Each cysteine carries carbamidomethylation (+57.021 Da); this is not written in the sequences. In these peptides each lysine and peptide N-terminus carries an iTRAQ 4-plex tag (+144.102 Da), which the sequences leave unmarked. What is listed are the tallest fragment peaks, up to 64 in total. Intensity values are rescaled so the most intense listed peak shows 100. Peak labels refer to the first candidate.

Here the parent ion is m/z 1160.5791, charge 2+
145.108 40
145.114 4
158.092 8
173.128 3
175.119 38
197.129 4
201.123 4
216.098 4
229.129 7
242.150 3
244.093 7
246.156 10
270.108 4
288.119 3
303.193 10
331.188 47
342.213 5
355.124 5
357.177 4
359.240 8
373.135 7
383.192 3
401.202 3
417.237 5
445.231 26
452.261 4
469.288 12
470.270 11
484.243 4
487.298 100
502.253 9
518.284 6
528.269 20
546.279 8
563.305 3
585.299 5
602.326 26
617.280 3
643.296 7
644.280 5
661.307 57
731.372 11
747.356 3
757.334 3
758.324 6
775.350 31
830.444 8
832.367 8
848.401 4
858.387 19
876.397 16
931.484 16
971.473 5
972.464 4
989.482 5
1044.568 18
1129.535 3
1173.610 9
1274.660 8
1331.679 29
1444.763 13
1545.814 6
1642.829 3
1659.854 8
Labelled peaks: {"175.119": "y1 +R", "246.156": "y2 +A", "359.240": "y3 +L", "487.298": "y4 +Q", "602.326": "y5 +D", "731.372": "y6 +E", "830.444": "y7 +V", "931.484": "y8 +T", "1044.568": "y9 +I", "1173.610": "y10 +E", "1274.660": "y11 +T", "1331.679": "y12 +G", "1444.763": "y13 +L", "1545.814": "y14 +T", "1659.854": "y15 +N", "331.188": "b1 +W", "445.231": "b2 +N", "546.279": "b3 +T", "661.307": "b4 +D", "775.350": "b5 +N", "876.397": "b6 +T", "989.482": "b7 +L", "158.092": "y1-NH3", "229.129": "y2-NH3", "342.213": "y3-NH3", "469.288": "y4-H2O", "470.270": "y4-NH3", "585.299": "y5-NH3", "1642.829": "y15-NH3", "528.269": "b3-H2O", "643.296": "b4-H2O", "644.280": "b4-NH3", "757.334": "b5-H2O", "758.324": "b5-NH3", "858.387": "b6-H2O", "971.473": "b7-H2O", "1129.535": "b9-H2O", "303.193": "a1", "417.237": "a2", "518.284": "a3", "747.356": "a5", "848.401": "a6", "173.128": "internal TV-CO", "201.123": "internal TV", "216.098": "internal NT", "242.150": "internal QL", "244.093": "internal DQ", "270.108": "internal GTE-H2O", "288.119": "internal GTE", "355.124": "internal EDQ-H2O", "357.177": "internal DQL", "373.135": "internal EDQ", "401.202": "internal LGTE", "145.108": "intact tag"}
Possible sequences:
#1 WNTDNTLGTEITVEDQLAR - confident
Formula: C96[13C]3H158N27[15N]O36
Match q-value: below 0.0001
From protein: Non-selective voltage-gated ion channel VDAC1 (Vdac1, Q60932)
Precursor neutral mass: 2319.144 Da
Residues the ladder does not order: none

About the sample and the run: Species: Mus musculus. The protease used was trypsin. The instrument was Q Exactive.